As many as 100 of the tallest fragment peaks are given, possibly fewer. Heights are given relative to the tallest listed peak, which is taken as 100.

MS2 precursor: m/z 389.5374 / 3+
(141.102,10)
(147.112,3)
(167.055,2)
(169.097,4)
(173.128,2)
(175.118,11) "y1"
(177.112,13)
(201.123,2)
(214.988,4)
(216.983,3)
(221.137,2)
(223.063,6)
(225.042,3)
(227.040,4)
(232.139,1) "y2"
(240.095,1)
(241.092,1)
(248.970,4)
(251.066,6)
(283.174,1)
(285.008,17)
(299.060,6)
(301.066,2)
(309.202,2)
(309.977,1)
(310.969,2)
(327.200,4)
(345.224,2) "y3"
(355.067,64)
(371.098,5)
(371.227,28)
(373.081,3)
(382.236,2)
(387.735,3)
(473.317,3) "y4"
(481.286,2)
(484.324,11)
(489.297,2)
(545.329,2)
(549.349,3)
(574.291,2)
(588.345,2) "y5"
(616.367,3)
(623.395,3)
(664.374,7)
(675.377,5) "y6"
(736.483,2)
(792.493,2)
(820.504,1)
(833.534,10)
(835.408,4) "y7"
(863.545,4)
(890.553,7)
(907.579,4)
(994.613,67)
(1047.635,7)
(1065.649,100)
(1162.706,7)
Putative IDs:
- LFAC(+57.02)SN(+0.98)KIGR (probable)
Mods: carbamidomethylation on C4 and deamidation on N6
Molecular formula: C50H83N15O15S
Intensity explained: 6%
Neutral mass: 1165.590 Da
Order not fixed by the main ion series: L1-A3

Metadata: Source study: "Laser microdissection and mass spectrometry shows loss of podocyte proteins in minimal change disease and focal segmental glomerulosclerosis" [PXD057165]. Sampled organism(s): Homo sapiens. The enzyme used for digestion was trypsin. Acquisition instrument: Q Exactive.